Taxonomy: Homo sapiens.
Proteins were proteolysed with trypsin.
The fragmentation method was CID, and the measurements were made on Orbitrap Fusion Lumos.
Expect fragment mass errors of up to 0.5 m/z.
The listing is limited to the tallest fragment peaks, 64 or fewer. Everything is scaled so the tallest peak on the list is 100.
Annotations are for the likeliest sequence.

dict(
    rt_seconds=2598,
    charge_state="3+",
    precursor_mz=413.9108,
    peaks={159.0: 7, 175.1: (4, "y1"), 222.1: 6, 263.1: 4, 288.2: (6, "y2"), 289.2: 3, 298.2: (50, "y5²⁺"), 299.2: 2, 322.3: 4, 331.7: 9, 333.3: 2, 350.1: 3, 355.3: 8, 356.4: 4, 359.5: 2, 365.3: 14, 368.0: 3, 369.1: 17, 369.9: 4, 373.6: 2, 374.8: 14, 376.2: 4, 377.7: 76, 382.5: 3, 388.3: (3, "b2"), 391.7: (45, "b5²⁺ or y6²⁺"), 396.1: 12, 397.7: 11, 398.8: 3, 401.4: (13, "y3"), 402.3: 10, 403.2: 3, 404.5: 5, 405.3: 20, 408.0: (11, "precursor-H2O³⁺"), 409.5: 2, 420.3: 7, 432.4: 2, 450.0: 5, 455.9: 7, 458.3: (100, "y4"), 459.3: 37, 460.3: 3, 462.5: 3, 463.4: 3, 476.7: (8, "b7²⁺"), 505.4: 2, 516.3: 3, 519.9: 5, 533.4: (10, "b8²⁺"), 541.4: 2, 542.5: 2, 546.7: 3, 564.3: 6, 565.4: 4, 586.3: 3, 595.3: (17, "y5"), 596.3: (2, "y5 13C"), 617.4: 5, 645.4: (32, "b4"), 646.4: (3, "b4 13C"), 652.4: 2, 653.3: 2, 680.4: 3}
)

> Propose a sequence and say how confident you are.
[TMT6plex]-SAAWHGILR
Chance of being right: 0.99

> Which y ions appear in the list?
y1, y2, y3, y4 and y5.

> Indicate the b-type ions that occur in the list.
b2, b4, b7 and b8.

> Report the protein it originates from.
Nuclear apoptosis-inducing factor 1 (NAIF1, Q69YI7), residues 45 to 53.